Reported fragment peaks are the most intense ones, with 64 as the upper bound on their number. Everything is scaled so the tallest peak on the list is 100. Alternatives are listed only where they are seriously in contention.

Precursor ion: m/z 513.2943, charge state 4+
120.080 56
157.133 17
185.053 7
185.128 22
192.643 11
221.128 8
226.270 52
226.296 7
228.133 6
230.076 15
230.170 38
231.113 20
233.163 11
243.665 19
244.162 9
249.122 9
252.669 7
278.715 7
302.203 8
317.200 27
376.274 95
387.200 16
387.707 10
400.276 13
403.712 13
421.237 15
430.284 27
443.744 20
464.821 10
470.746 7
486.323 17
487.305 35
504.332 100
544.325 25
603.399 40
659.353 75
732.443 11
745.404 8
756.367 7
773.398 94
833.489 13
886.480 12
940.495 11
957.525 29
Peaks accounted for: y1 at 376.27, y2 at 504.33, y2^2+ at 252.67, y3 at 603.40, y3^2+ at 302.20, y4 at 732.44, y5 at 833.49, b1 at 317.20, b2 at 430.28, b3 at 544.33, b4 at 659.35, b5 at 773.40, b6 at 886.48, b7 at 957.53, y2-H2O at 486.32, y2-NH3 at 487.31, y11-NH3^2+ at 745.40, b5-NH3 at 756.37, b7-NH3 at 940.50, int. IA-CO at 157.13, int. IA at 185.13, int. FT-CO at 221.13, int. IN at 228.13, int. ND at 230.08, int. FT-H2O at 231.11, int. FT at 249.12, immonium F at 120.08, intact tag at 230.17
Potential peptides:
1. (tmt)-SINDNIAIFTEVQK(tmt): secure, 99%
Modifications: a TMT 6/10/11-plex tag on the N-terminus and a TMT 6/10/11-plex tag on K14 | Molecular formula: C86[13C]8H154N20[15N]2O28 | Monoisotopic mass: 2049.1512 Da | Precursor error: -1.5 ppm | Intensity explained: 79% | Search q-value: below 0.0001 | Protein match: Cytoskeleton-associated protein 4 (CKAP4, Q07065) | Location: 247-260 | Residues whose order the peaks leave open: I8-F9

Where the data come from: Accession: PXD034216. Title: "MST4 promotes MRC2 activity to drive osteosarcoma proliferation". This one is from Homo sapiens. Sample details: strain: SaOS-2; material: osteosarcoma cells; tmt mix: MST4 overexpression and empty vector control, three replicates each. Proteolytic enzyme: trypsin. Data were collected with HCD fragmentation on Orbitrap Fusion.